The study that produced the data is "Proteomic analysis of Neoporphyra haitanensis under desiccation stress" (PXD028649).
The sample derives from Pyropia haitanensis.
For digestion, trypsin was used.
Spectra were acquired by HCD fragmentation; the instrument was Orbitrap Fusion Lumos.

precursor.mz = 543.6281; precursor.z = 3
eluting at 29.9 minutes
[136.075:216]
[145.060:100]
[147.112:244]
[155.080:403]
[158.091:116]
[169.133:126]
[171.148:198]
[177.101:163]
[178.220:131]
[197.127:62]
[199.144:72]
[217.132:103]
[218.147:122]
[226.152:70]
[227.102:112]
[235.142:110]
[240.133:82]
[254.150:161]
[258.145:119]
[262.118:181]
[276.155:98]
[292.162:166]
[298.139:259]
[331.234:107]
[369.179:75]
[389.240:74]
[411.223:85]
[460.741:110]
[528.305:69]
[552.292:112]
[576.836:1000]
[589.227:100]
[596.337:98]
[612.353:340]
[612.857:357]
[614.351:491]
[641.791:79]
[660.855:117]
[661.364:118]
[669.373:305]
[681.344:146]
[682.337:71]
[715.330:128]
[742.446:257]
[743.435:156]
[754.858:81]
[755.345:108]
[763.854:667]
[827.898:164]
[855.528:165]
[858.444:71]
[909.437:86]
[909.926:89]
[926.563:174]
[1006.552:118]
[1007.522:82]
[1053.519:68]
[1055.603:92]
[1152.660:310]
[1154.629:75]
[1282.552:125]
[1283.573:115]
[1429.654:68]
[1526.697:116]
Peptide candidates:
- SGFNAPEAIKPADIAK [99%]
Modifications: none
Chemical formula: C73H117N19O23
Precursor error: +3.4 ppm
Explained intensity: 45%
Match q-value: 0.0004
Source protein: Uncharacterized protein (I4F81_002466, A0ACC3BQH7)
Position in protein: 27-42
Measured neutral mass: 1627.862 Da
Peaks accounted for:
y1: 147.112
y2: 218.147
y3: 331.234
y6: 614.351
y7: 742.446
y8: 855.528
y9: 926.563
y10: 1055.603
y10^2: 528.305
y11: 1152.660
y11^2: 576.836
y12^2: 612.353
y13^2: 669.373
b2: 145.060
y6-H2O: 596.337
y13-NH3^2: 660.855
internal APE: 298.139
internal APEA: 369.179
internal PEAI: 411.223
y12^2+i: 612.857